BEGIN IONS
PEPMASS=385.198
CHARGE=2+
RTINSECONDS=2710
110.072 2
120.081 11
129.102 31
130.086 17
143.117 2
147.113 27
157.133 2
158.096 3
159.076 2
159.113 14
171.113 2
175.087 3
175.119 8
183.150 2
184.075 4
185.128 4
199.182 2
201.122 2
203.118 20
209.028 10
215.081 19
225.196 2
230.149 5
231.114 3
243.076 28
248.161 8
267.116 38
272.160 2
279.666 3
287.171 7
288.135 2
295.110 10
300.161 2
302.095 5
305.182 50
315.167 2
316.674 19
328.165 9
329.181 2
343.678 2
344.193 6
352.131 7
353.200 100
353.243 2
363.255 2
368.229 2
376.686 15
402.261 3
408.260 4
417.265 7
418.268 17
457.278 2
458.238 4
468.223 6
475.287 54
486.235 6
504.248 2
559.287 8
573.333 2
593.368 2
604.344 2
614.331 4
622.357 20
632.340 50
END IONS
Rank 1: M(+15.99)FGIGTK
Estimated probability: 0.65
Runners-up: M(+15.99)FGLGTK - 0.35
I/L variants: identical fragment masses.
Precursor neutral mass: 768.381 Da
Explained peaks, assuming the first:
mz,ion
120.08,Imm-F
129.10,y(1)-H2O
130.09,y(1)-NH3
143.12,int. GI-CO
147.11,y(1)
159.08,int. GT
171.11,int. GI
201.12,y(4)-NH3²⁺
230.15,y(2)-H2O
231.11,b(2)-CH4SO
248.16,y(2)
267.12,a(2)
272.16,int. IGT
287.17,y(3)-H2O
288.14,b(3)-CH4SO
295.11,b(2)
305.18,y(3)
329.18,int. GIGT
352.13,b(3)
353.20,prec-CH4SO²⁺
376.69,prec-NH3²⁺
418.27,y(4)
457.28,y(5)-H2O
458.24,b(5)-CH4SO
475.29,y(5)
559.29,b(6)-CH4SO
604.34,y(6)-H2O
622.36,y(6)

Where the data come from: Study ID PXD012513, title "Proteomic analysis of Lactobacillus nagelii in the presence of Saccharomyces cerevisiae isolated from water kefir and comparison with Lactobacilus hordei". Cultures TCA-precipitated, acetone washed, urea lysis with glass-bead disruption, DTT reduction, chloroacetamide alkylation, trypsin digestion, C18 desalting; nanoLC C18 120 min gradient on Q Exactive HF, data-dependent HCD, label-free. Conditions of this sample: organism: Liquorilactobacillus hordei; strain: TMW 1.1822; material: whole culture cells; treatment: none (single culture); time: 10 hour; medium: water kefir medium. The sample was digested using trypsin. Spectra were recorded on Q Exactive HF using HCD fragmentation.